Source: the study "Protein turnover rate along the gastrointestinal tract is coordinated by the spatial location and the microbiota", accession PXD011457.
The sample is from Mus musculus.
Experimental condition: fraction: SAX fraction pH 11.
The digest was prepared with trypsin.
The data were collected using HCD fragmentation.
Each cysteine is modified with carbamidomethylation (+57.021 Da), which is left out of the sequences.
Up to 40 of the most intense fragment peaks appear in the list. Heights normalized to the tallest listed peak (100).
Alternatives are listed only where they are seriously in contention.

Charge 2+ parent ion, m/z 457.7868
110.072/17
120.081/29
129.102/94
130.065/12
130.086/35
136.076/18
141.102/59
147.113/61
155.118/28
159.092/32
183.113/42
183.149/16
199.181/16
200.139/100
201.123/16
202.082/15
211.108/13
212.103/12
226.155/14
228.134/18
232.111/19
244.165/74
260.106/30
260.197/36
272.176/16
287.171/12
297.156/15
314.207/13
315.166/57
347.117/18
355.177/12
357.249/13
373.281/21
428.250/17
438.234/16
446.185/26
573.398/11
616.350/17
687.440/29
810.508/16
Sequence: NLNSLLLK, probability 0.99
Mods: none; Chemical formula: C41H75N11O12; Calculated monoisotopic mass: 913.5597 Da; Precursor error: -0.7 ppm; Intensity explained: 47%; Backbone bonds with an ion: 5 of 7; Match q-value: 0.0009; Organism: Mus musculus; Order not shown by the fragments: N1-L2, S4-L5
Fragment assignments:
200.139	a2
129.102	y1-H2O
147.113	y1
315.166	internal-LNS
260.197	y2
130.086	y1-NH3
687.440	y6
373.281	y3
228.134	b2
428.250	internal-LNSL
297.156	internal-LNS-H2O
211.108	b2-NH3
314.207	internal-SLL
573.398	y5